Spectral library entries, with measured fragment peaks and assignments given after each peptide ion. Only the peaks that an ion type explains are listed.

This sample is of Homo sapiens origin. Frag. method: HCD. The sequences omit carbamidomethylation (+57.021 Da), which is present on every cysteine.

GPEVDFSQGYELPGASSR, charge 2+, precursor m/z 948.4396
120.082: 2 [Imm-F]
127.087: 5 [a2]
136.076: 3 [Imm-Y]
155.082: 13 [b2]
175.119: 3 [y1]
183.149: 3 [int. LP-CO]
211.144: 3 [int. LP]
227.103: 4 [int. PE]
262.151: 3 [y2]
284.125: 37 [b3]
326.172: 4 [int. PEV]
349.183: 10 [y3]
355.198: 13 [a4]
383.193: 4 [b4]
420.219: 3 [y4]
441.200: 5 [int. PEVD]
470.225: 3 [a5]
480.212: 4 [b5-H2O]
498.220: 9 [b5]
557.270: 5 [y6-NH3]
574.296: 100 [y6]
645.289: 10 [b6]
687.381: 21 [y7]
732.327: 3 [b7]
816.430: 17 [y8]
939.442: 4 [precursor-H2O^2]
979.485: 10 [y9]
1036.508: 47 [y10]
1164.573: 14 [y11]
1251.601: 41 [y12]
1304.575: 3 [b12-H2O]
1398.662: 22 [y13]
1513.702: 28 [y14]
How sure: 90%

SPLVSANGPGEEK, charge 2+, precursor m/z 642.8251
129.103: 3 [y1-H2O]
147.113: 5 [y1]
157.098: 23 [a2]
183.150: 5 [int. PL-CO]
185.093: 28 [b2]
185.166: 11 [int. LV-CO]
186.088: 4 [int. AN]
211.145: 9 [int. PL]
213.160: 4 [int. LV]
258.145: 3 [y2-H2O]
280.167: 4 [b3-H2O]
298.177: 63 [b3]
310.214: 5 [int. PLV]
369.251: 17 [a4]
379.235: 5 [b4-H2O]
397.247: 19 [b4]
559.276: 13 [y5]
599.308: 4 [y12^2]
616.295: 21 [y6]
633.815: 63 [precursor-H2O^2]
730.340: 15 [y7]
801.369: 18 [y8]
870.408: 3 [y9-H2O]
888.408: 100 [y9]
987.477: 52 [y10]
1100.559: 27 [y11]
How sure: 99%

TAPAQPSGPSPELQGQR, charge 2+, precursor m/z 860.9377
141.103: 4 [int. AP-CO]
169.098: 20 [int. AP]
175.120: 9 [y1]
252.136: 3 [b3-H2O]
297.158: 45 [int. PAQ]
303.179: 2 [y2]
360.202: 7 [y3]
451.232: 5 [b5-H2O]
469.243: 3 [b5]
601.341: 13 [y5]
626.821: 15 [y12^2]
681.849: 3 [y13-H2O^2]
774.896: 10 [y15^2]
775.396: 11 [y15^2 iso1]
827.439: 17 [y7]
1011.528: 14 [y9]
1068.549: 12 [y10]
1155.581: 10 [y11]
1234.616: 4 [y12-H2O]
1252.637: 100 [y12]
How sure: 99%